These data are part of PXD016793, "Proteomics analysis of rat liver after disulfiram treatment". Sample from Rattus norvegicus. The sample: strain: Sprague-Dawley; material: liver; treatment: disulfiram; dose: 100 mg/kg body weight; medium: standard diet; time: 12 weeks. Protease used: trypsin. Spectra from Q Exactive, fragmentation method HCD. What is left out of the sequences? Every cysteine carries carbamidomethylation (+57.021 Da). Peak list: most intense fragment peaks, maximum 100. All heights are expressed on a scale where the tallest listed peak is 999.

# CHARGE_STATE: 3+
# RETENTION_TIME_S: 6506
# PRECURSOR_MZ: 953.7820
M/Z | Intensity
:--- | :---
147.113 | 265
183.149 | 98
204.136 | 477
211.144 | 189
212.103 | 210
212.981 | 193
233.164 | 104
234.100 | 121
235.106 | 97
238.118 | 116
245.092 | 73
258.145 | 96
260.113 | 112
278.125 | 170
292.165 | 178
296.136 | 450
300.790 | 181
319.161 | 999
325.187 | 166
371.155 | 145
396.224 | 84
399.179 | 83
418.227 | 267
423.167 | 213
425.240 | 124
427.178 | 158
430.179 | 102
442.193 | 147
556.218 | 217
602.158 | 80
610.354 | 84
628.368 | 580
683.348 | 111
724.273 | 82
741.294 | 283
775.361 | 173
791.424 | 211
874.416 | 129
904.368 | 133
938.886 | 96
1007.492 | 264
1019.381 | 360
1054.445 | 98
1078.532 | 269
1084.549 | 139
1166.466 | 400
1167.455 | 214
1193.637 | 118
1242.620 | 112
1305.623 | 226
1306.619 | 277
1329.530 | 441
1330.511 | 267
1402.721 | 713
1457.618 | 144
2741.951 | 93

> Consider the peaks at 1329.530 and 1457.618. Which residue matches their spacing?
Peak-to-peak difference 128.088; matches lysine (K), residue mass 128.095.

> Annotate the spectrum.
  147.113 y_1 +K
  204.136 y_2 +G
  319.161 y_3 +D
  418.227 y_4 +V
  628.368 y_6 +PL
  791.424 y_7 +Y
  396.224 y_7++
  1007.492 y_9 +SE
  1078.532 y_10 +A
  1402.721 y_13 +PNL
  296.136 b_3 +GTH
  427.178 b_4 +M
  556.218 b_5 +E
  741.294 b_7 +NA
  371.155 b_7++
  904.368 b_8 +Y
  1019.381 b_9 +D
  1166.466 b_10 +F
  1329.530 b_11 +Y
  1457.618 b_12 +K
  610.354 y_6-H2O
  278.125 b_3-H2O
  724.273 b_7-NH3
  399.179 a_4
  183.149 internal PL-CO
  211.144 internal PL
  212.103 internal PN
  235.106 internal AY
  292.165 internal YK
  325.187 internal PNL
  425.240 internal PLVD

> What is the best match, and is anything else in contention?
GTHMENAYDFYKPNLASEYPLVDGK [0.99]

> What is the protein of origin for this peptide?
Hydroxymethylglutaryl-CoA synthase, mitochondrial (Hmgcs2, P22791), residues 232 to 256.

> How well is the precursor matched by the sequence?
Theoretical m/z 953.7813; mass error +0.7 ppm.

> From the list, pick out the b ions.
b3, b4, b5, b7, b8, b9, b10, b11 and b12.